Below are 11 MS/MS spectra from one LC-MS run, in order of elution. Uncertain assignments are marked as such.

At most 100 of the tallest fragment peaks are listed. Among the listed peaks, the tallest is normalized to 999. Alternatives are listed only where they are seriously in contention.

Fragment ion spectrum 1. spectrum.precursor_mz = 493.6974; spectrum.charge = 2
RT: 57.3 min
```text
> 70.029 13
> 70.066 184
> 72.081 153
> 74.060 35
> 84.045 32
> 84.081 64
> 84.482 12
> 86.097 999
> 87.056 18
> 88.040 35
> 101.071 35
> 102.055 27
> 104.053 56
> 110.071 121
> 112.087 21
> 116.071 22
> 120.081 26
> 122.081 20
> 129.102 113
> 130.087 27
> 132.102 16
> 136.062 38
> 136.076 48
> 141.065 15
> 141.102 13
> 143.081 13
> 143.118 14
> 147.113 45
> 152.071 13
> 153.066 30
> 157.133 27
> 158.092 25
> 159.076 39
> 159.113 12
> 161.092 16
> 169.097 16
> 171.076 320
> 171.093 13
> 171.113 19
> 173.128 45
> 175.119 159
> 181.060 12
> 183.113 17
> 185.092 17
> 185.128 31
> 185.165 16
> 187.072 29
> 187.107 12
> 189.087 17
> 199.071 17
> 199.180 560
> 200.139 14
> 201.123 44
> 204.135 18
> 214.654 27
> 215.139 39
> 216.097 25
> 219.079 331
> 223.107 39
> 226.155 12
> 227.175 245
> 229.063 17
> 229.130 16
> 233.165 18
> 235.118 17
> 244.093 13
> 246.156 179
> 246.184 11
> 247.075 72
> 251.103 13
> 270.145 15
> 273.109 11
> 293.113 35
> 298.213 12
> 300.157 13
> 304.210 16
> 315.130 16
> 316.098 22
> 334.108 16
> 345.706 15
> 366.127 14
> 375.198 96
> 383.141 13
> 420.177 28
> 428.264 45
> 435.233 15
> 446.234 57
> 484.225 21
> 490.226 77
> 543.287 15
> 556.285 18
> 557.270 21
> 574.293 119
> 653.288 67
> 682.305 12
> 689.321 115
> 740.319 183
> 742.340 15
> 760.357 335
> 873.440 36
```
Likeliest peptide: DMSYDEAR, 99%
Theoretical neutral mass: 985.3811 Da; Cleavages seen: 6 of 7; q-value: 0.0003
Ions assigned: 175.12 y1, 246.16 y2, 375.20 y3, 490.23 y4, 653.29 y5, 740.32 y6, 247.08 b2, 334.11 b3, 158.09 y1-NH3, 229.13 y2-NH3, 229.06 b2-H2O, 316.10 b3-H2O, 88.04 a1, 219.08 a2, 366.13 internal-SYD, 84.05 Imm-E-H2O, 102.06 Imm-E, 104.05 Imm-M, 112.09 Imm-R-NH3, 136.08 Imm-Y

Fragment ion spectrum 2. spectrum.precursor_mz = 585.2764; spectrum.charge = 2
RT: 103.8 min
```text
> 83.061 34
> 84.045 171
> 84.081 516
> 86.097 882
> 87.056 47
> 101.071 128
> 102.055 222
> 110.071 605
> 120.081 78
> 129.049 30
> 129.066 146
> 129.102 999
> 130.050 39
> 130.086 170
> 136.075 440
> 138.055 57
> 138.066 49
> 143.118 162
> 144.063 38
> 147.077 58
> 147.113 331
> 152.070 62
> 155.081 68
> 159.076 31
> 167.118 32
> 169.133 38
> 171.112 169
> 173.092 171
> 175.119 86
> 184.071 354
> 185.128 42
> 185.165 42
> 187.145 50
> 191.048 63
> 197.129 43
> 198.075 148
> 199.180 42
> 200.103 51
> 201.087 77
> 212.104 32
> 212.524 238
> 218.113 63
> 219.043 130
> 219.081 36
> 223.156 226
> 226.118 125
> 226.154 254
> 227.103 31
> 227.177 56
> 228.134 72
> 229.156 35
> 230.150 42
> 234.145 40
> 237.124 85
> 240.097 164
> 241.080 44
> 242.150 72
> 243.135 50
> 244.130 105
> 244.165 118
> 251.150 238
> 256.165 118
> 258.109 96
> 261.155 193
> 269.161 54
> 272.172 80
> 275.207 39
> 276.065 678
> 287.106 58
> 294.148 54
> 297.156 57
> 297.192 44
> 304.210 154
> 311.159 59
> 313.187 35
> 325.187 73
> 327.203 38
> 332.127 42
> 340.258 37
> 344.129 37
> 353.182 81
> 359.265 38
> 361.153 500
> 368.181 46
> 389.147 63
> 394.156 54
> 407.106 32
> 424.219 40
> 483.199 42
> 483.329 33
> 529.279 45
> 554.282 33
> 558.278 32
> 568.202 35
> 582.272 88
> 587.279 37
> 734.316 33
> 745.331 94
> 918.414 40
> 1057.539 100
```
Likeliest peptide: HLC(+58.01)AVYYNK with an M+1 precursor, 80%
Ions assigned: 147.11 y1, 261.16 y2, 424.22 y3, 587.28 y4, 294.15 y4++, 918.41 y7, 251.15 b2, 483.20 b4, 582.27 b5, 745.33 b6, 129.10 y1-H2O, 130.09 y1-NH3, 244.13 y2-NH3, 394.16 b3-H2O, 223.16 a2, 332.13 internal-C(+58.01)AV, 84.08 Imm-K-NH3, 86.10 Imm-L/I, 87.06 Imm-N, 110.07 Imm-H, 136.08 Imm-Y

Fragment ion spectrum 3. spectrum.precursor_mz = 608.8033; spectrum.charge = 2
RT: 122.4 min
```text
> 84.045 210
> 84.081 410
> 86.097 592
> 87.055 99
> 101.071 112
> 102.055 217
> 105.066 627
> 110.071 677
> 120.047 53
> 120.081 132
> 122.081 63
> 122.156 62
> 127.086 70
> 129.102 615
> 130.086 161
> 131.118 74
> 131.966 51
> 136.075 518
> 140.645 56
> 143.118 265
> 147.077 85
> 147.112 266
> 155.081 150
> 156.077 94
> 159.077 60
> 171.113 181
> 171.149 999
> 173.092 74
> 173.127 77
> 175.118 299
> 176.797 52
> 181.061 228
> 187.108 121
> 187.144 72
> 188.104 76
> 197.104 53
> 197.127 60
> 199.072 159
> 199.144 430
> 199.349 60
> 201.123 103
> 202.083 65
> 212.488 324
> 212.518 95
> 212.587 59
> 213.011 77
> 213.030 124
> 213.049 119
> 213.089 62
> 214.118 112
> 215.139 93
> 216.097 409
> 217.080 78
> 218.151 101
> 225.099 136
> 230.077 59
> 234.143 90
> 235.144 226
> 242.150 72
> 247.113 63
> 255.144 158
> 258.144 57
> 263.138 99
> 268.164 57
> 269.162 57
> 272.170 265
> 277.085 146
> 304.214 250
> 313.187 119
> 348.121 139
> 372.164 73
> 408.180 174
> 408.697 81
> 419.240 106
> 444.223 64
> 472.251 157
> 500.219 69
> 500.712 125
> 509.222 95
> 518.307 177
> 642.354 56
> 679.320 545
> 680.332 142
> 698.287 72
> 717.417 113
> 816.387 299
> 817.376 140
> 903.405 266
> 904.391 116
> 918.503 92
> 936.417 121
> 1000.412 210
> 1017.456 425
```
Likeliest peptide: VVNSHC(+58.01)VFPR with an M+1 precursor, 99%
Theoretical neutral mass: 1214.5866 Da; Cleavages seen: 8 of 9; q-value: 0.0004
Ions assigned: 175.12 y1, 272.17 y2, 419.24 y3, 518.31 y4, 679.32 y5, 816.39 y6, 408.70 y6++, 903.41 y7, 1017.46 y8, 199.14 b2, 313.19 b3, 698.29 b6, 255.14 y2-NH3, 1000.41 y8-NH3, 500.22 y8-H2O++, 500.71 y8-NH3++, 171.15 a2, 87.06 Imm-N, 110.07 Imm-H, 120.08 Imm-F

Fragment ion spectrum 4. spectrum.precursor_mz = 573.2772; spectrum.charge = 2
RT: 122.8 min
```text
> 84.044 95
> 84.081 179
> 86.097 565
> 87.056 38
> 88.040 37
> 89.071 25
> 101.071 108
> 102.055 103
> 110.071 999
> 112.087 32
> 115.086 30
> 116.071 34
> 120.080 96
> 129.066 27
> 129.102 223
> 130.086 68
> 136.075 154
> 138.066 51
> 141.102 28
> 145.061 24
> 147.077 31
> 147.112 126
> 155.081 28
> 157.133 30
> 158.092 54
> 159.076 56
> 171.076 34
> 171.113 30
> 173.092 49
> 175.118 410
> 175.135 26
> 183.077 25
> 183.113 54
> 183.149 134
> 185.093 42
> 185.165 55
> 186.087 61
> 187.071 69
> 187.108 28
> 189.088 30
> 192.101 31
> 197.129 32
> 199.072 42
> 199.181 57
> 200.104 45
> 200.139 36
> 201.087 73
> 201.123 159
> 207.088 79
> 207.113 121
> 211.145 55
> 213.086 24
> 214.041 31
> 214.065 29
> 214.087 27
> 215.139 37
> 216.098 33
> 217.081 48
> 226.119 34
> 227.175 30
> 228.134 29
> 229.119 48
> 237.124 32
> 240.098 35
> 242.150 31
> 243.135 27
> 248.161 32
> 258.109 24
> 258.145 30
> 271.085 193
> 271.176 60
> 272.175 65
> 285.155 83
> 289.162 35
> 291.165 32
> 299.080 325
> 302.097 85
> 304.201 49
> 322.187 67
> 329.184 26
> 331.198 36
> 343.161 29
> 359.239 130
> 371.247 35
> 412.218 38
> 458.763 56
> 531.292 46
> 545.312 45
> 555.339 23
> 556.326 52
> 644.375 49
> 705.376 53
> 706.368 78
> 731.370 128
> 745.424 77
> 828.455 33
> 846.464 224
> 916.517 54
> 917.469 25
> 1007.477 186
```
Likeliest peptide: HC(+58.01)TTLGDALR with an M+1 precursor, 99%
Theoretical neutral mass: 1143.5343 Da; Cleavages seen: 7 of 9; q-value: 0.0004
Ions assigned: 175.12 y1, 359.24 y3, 531.29 y5, 644.38 y6, 745.42 y7, 846.46 y8, 1007.48 y9, 299.08 b2, 158.09 y1-NH3, 271.18 y2-NH3, 828.46 y8-H2O, 271.09 a2, 159.08 internal-DA-CO, 171.11 internal-LG, 187.07 internal-DA, 197.13 internal-TL-H2O, 215.14 internal-TL, 86.10 Imm-L/I, 88.04 Imm-D, 110.07 Imm-H, 112.09 Imm-R-NH3

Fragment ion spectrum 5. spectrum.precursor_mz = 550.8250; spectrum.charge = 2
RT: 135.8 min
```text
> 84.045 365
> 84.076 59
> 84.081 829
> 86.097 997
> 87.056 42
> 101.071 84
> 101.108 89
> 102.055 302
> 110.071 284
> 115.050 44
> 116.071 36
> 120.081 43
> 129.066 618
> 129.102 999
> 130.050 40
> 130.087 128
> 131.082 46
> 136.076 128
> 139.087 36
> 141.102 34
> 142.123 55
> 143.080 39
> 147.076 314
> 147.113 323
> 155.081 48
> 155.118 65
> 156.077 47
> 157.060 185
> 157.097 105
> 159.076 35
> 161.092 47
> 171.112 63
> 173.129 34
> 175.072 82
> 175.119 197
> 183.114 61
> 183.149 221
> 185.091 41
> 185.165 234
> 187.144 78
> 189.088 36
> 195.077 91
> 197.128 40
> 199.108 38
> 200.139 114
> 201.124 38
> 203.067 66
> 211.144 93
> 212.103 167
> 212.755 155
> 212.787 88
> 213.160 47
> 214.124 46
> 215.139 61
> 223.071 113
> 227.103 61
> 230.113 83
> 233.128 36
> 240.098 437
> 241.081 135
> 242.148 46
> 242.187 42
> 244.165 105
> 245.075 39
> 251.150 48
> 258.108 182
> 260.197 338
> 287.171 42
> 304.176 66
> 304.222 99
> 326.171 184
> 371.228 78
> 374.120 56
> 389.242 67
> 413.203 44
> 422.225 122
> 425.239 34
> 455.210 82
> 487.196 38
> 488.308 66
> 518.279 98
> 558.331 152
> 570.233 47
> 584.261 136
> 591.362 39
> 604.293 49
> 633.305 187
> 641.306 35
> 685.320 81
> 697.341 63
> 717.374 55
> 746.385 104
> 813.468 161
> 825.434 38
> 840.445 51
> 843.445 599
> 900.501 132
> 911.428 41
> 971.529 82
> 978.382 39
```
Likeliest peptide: KASPIDVELK with an M+1 precursor, 99%
Theoretical neutral mass: 1098.6285 Da; Cleavages seen: 7 of 9; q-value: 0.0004
Ions assigned: 147.11 y1, 260.20 y2, 389.24 y3, 488.31 y4, 813.47 y7, 900.50 y8, 971.53 y9, 200.14 b2, 287.17 b3, 840.45 b8, 129.10 y1-H2O, 130.09 y1-NH3, 242.19 y2-H2O, 371.23 y3-H2O, 183.11 b2-NH3, 101.11 a1, 326.17 internal-PID, 413.20 internal-SPID, 425.24 internal-PIDV, 84.05 Imm-E-H2O, 84.08 Imm-K-NH3, 86.10 Imm-L/I, 102.06 Imm-E

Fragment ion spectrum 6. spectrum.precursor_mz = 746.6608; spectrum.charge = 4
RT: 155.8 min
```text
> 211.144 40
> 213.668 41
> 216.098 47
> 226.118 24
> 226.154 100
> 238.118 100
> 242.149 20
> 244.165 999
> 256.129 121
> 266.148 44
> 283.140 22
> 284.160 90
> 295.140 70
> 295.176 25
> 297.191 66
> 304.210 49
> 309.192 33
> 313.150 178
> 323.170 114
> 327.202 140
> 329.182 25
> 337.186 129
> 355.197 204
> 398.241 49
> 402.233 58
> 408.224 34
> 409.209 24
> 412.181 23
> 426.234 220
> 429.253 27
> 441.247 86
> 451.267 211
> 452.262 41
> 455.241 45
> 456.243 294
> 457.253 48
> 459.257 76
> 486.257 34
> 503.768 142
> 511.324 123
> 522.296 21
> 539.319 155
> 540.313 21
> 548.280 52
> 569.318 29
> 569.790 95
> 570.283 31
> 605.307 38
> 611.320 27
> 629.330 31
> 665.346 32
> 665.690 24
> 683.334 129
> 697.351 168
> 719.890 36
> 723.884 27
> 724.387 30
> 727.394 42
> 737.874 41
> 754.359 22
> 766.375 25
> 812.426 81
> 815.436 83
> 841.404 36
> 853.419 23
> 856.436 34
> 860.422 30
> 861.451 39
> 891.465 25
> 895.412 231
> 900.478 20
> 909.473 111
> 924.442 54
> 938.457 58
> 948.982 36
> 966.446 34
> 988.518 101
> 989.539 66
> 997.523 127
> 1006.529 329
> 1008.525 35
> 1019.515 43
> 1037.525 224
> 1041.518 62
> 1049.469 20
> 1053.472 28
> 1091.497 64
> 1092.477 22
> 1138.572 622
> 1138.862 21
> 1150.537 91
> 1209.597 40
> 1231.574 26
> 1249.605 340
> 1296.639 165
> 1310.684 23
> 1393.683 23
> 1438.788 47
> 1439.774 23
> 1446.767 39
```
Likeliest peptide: LPSQLPGPAKPPPQQPGSAKPPPQQPGSAK with an M+1 precursor, 90%
Theoretical neutral mass: 2981.6087 Da; Cleavages seen: 10 of 29; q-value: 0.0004; Organism: Callithrix jacchus
Ions assigned: 459.26 y5, 812.43 y8, 909.47 y9, 455.24 y9++, 1006.53 y10, 503.77 y10++, 1446.77 y15, 723.88 y15++, 900.48 y18++, 997.52 y20++, 665.35 y20+++, 815.44 y25+++, 211.14 b2, 426.23 b4, 539.32 b5, 441.25 y5-H2O, 570.28 y6-NH3, 891.47 y9-H2O, 988.52 y10-H2O, 408.22 b4-H2O, 409.21 b4-NH3, 522.30 b5-NH3, 398.24 a4, 511.32 a5, 216.10 internal-GSA, 226.12 internal-GPA, 283.14 internal-QPG, 295.14 internal-PSQ-H2O, 297.19 internal-PAK, 313.15 internal-PSQ, 323.17 internal-PPQ, 329.18 internal-SQL, 451.27 internal-PGPAK, 548.28 internal-PPPQQ, 605.31 internal-PPQQPG, 724.39 y15++ 13C

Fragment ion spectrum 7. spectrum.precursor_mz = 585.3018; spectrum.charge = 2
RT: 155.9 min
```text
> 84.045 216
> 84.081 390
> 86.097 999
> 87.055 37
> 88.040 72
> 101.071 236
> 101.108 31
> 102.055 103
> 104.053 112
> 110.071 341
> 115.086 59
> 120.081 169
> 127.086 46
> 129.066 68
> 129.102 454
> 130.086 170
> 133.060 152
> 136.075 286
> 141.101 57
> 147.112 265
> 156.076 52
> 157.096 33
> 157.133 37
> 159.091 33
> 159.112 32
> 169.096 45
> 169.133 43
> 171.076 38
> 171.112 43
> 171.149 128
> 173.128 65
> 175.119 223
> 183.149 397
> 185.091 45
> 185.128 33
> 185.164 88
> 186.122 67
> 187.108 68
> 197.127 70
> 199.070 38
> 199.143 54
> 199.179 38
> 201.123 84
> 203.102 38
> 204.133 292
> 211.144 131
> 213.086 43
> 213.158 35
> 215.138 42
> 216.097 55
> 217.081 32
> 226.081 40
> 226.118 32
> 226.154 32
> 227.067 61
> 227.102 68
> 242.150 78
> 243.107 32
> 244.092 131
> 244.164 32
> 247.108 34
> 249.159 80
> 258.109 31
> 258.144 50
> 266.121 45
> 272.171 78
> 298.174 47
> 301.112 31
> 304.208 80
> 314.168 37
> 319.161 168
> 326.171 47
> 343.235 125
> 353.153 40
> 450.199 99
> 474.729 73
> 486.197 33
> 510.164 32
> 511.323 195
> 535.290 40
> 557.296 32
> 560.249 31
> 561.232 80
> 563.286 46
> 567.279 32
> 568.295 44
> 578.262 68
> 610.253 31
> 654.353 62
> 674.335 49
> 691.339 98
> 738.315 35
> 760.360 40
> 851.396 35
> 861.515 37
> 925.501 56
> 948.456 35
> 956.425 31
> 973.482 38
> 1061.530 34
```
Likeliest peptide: DQGPM(+15.99)IPAPVK with an M+1 precursor, 35%
Ions assigned: 147.11 y1, 343.24 y3, 511.32 y5, 244.09 b2, 301.11 b3, 129.10 y1-H2O, 130.09 y1-NH3, 861.52 y9-CH4SO, 226.08 b2-H2O, 227.07 b2-NH3, 691.34 b7-CH4SO, 738.32 b7-NH3, 88.04 a1, 216.10 a2, 84.05 Imm-Q-NH3, 84.08 Imm-K-NH3, 86.10 Imm-L/I, 101.07 Imm-Q, 101.11 Imm-K, 104.05 Imm-M

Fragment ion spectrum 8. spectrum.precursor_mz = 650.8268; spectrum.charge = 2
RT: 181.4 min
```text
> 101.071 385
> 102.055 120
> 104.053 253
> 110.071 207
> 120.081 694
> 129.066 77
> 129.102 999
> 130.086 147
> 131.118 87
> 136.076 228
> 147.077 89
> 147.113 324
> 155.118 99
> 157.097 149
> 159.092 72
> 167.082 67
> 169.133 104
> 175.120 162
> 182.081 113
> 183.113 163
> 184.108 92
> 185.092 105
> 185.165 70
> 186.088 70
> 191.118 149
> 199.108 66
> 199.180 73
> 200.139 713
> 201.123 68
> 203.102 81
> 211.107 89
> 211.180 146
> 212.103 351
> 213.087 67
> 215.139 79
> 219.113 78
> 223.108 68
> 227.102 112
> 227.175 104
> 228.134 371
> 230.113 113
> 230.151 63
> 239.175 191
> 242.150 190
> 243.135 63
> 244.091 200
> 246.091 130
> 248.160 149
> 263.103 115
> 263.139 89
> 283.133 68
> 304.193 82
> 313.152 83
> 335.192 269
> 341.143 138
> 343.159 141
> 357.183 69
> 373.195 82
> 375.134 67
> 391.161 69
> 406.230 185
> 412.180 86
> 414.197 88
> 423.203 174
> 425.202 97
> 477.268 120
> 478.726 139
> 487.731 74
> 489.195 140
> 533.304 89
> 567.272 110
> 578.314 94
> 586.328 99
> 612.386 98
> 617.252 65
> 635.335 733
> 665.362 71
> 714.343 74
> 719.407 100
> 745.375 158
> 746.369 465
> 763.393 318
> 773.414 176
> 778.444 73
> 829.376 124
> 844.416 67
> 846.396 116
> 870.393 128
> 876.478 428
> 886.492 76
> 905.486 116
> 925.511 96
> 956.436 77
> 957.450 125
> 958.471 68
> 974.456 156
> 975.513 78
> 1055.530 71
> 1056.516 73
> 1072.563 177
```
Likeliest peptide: MNEFLENFKK with an M+1 precursor, 65%
Ions assigned: 147.11 y1, 665.36 y5, 778.44 y6, 925.51 y7, 246.09 b2, 375.13 b3, 129.10 y1-H2O, 130.09 y1-NH3, 102.06 Imm-E, 104.05 Imm-M, 120.08 Imm-F

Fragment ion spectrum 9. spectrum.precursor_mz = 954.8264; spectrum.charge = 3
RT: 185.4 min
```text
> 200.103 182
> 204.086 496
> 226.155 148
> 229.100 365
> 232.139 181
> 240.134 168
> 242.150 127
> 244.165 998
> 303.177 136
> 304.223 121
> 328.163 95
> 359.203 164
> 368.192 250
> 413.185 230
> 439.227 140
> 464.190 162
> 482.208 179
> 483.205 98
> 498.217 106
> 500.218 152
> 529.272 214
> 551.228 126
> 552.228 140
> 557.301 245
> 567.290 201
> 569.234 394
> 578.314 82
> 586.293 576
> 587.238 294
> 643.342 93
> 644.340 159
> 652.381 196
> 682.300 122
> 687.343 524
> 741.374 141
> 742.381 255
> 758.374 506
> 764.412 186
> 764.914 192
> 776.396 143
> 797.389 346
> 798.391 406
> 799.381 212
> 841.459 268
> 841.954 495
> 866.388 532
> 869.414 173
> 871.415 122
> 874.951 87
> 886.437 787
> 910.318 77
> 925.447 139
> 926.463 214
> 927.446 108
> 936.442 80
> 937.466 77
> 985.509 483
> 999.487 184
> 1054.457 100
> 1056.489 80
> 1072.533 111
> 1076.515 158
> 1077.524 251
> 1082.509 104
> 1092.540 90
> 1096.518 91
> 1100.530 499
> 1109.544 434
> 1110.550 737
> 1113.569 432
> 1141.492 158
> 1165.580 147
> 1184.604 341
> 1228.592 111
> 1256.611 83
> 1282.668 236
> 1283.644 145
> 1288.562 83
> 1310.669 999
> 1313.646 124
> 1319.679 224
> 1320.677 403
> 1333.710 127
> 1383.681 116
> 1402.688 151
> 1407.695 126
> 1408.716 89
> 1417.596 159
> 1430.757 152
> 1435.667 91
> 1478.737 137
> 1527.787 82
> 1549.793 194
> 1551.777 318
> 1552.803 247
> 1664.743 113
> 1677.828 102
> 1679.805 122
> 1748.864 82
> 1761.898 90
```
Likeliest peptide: RTEGLGQEQTPLPAAQAQVQATGPEAGR with an M+1 precursor, 99%
Theoretical neutral mass: 2860.4427 Da; Cleavages seen: 19 of 27; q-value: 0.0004; Organism: Callithrix jacchus
Ions assigned: 232.14 y2, 303.18 y3, 529.27 y5, 586.29 y6, 687.34 y7, 758.37 y8, 886.44 y9, 985.51 y10, 1113.57 y11, 1184.60 y12, 1383.68 y14, 1551.78 y16, 776.40 y16++, 1761.90 y18, 557.30 b5, 742.38 b7, 871.42 b8, 999.49 b9, 1100.53 b10, 1310.67 b12, 1407.70 b13, 1478.74 b14, 1549.79 b15, 1677.83 b16, 1748.86 b17, 874.95 b17++, 869.41 y9-NH3, 1096.52 y11-NH3, 1082.51 b10-H2O, 359.20 a3, 1072.53 a10, 1282.67 a12, 240.13 internal-PAA, 328.16 internal-QAQ, 368.19 internal-PAAQ, 439.23 internal-PAAQA, 567.29 internal-PAAQAQ

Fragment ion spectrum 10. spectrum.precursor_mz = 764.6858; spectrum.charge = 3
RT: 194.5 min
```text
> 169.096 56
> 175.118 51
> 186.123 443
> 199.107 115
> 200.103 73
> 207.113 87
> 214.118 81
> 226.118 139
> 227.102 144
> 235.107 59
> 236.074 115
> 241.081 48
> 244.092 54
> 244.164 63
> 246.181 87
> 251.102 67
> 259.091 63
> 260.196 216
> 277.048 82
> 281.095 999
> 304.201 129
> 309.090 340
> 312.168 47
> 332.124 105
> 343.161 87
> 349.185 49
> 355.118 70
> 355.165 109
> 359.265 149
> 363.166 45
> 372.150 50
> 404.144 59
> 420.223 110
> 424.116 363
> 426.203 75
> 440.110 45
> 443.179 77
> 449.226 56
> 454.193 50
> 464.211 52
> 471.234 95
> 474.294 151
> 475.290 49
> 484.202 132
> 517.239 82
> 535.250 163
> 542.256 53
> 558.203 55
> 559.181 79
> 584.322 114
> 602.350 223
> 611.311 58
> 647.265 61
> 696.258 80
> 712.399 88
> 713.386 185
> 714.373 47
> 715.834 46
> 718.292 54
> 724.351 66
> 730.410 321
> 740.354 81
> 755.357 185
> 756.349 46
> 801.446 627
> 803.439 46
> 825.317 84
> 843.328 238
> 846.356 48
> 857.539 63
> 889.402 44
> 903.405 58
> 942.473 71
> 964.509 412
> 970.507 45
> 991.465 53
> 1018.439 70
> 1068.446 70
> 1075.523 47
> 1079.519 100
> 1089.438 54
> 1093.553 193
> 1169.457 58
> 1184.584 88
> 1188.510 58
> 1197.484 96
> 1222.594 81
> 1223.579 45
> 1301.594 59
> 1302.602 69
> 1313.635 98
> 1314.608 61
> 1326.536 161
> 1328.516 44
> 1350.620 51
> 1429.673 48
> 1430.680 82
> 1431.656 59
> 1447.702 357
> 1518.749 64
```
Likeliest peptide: FC(+58.01)DYGKAPGAEEYAQQDVLK with an M+2 precursor, 99%
Theoretical neutral mass: 2289.0260 Da; Cleavages seen: 13 of 19; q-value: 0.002; Organism: Callithrix jacchus
Ions assigned: 260.20 y2, 359.27 y3, 474.29 y4, 602.35 y5, 730.41 y6, 801.45 y7, 964.51 y8, 1093.55 y9, 1222.59 y10, 1447.70 y13, 724.35 y13++, 1518.75 y14, 309.09 b2, 424.12 b3, 843.33 b7, 1068.45 b10, 1197.48 b11, 1326.54 b12, 712.40 y6-H2O, 713.39 y6-NH3, 1430.68 y13-NH3, 825.32 b7-H2O, 281.10 a2, 169.10 internal-AP, 186.12 internal-GK, 200.10 internal-AQ, 207.11 internal-YA-CO, 226.12 internal-APG, 235.11 internal-YA, 241.08 internal-EE-H2O, 244.09 internal-QD, 259.09 internal-EE, 277.05 internal-C(+58.01)D, 343.16 internal-QDV, 349.19 internal-YGK, 363.17 internal-YAQ, 372.15 internal-QQD, 420.22 internal-YGKA, 440.11 internal-C(+58.01)DY, 464.21 internal-DYGK, 484.20 internal-PGAEE, 647.27 internal-PGAEEY

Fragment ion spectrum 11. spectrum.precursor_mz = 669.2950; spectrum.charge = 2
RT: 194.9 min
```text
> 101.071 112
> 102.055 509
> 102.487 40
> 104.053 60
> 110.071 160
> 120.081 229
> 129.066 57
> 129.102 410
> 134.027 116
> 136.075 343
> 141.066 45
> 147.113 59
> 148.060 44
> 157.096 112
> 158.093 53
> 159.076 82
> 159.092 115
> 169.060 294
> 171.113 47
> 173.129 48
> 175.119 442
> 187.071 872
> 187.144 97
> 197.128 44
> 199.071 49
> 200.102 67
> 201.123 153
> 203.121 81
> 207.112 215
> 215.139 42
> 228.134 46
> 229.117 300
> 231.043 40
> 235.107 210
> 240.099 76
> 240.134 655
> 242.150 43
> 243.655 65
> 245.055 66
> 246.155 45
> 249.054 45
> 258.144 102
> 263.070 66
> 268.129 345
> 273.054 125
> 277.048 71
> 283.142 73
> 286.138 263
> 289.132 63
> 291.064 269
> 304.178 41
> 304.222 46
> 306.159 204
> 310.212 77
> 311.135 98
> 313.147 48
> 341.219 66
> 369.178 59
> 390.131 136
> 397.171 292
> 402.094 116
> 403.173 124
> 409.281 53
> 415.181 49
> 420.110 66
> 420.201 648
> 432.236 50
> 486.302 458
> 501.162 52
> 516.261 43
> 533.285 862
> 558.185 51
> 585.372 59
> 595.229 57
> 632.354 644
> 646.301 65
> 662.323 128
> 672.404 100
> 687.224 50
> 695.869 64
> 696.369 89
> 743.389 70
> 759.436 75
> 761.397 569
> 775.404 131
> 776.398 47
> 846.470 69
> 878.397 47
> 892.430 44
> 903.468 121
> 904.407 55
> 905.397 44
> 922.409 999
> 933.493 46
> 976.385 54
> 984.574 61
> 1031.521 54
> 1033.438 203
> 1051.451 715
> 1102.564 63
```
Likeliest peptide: EGVEC(+58.01)EVINMR with an M+1 precursor, 99%
Theoretical neutral mass: 1335.5799 Da; Cleavages seen: 9 of 10; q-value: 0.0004
Ions assigned: 175.12 y1, 306.16 y2, 420.20 y3, 533.29 y4, 632.35 y5, 761.40 y6, 922.41 y7, 1051.45 y8, 187.07 b2, 286.14 b3, 415.18 b4, 158.09 y1-NH3, 289.13 y2-NH3, 403.17 y3-NH3, 516.26 y4-NH3, 743.39 y6-H2O, 904.41 y7-H2O, 1033.44 y8-H2O, 169.06 b2-H2O, 268.13 b3-H2O, 397.17 b4-H2O, 558.19 b5-H2O, 687.22 b6-H2O, 102.06 a1, 159.08 a2, 258.14 a3, 129.10 internal-GV-CO, 157.10 internal-GV, 201.12 internal-VE-CO, 228.13 internal-IN, 229.12 internal-VE, 263.07 internal-EC(+58.01)-CO, 273.05 internal-EC(+58.01)-H2O, 291.06 internal-EC(+58.01), 390.13 internal-VEC(+58.01), 104.05 Imm-M

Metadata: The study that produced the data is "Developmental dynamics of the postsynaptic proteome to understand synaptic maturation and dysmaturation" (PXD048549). The study covers Callithrix jacchus and Mus musculus. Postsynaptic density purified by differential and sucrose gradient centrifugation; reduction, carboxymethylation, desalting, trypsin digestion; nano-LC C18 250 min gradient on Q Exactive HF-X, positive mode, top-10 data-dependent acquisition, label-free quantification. Experimental condition: health: normal; time: adult; extract: postsynaptic density fraction. For digestion, trypsin was used. Which instrument and fragmentation? Q Exactive HF-X and HCD.